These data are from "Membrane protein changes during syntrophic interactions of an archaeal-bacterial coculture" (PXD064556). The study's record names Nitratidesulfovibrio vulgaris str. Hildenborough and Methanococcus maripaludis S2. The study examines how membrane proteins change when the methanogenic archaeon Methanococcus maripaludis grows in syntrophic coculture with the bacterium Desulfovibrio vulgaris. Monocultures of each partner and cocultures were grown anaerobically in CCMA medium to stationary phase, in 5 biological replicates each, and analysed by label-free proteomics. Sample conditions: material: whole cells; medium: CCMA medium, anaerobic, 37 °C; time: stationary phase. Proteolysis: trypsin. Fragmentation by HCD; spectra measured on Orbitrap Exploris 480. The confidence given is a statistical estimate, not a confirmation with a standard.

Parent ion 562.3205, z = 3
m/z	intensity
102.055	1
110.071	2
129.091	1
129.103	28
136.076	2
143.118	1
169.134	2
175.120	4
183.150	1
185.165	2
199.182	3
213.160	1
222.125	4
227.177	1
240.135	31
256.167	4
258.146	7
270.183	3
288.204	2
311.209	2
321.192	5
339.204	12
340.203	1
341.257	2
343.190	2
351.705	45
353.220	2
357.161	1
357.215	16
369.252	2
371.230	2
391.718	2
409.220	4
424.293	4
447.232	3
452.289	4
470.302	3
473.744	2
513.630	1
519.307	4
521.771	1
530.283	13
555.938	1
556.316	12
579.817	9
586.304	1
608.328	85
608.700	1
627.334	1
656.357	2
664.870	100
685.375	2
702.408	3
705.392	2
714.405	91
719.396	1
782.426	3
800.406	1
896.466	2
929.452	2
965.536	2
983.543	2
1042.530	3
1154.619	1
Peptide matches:
1. EKVLGVLEDVRGSQR [99%]
Modified residues: none
Monoisotopic mass: 1683.9268 Da
Mass error: +7.6 ppm
Matched intensity: 85%
Backbone bonds with an ion: 11 of 14
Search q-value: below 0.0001
Protein: Chaperone protein ClpB (clpB, Q72AW6)
Organism: Nitratidesulfovibrio vulgaris
Measured neutral mass: 1683.940 Da
Fragment ions: [(102.055, "a1"), (175.120, "y1"), (185.165, "internal VL-CO"), (213.160, "internal VL"), (240.135, "b2-H2O"), (258.146, "b2"), (270.183, "internal VLG"), (339.204, "b3-H2O"), (341.257, "internal KVL"), (343.190, "y6-NH3²⁺"), (351.705, "y6²⁺"), (357.215, "b3"), (369.252, "internal VLGV"), (409.220, "y7²⁺"), (447.232, "y4"), (452.289, "b4-H2O"), (470.302, "b4"), (473.744, "y8²⁺"), (519.307, "y14³⁺"), (521.771, "y9-NH3²⁺"), (530.283, "y9²⁺"), (556.316, "precursor-H2O³⁺"), (579.817, "y10²⁺"), (586.304, "y5-NH3"), (608.328, "y11²⁺"), (656.357, "y12-NH3²⁺"), (664.870, "y12²⁺"), (685.375, "y6-NH3"), (702.408, "y6"), (705.392, "y13-H2O²⁺"), (714.405, "y13²⁺"), (800.406, "y7-NH3"), (929.452, "y8-NH3"), (965.536, "b9-H2O"), (983.543, "b9"), (1042.530, "y9-NH3")]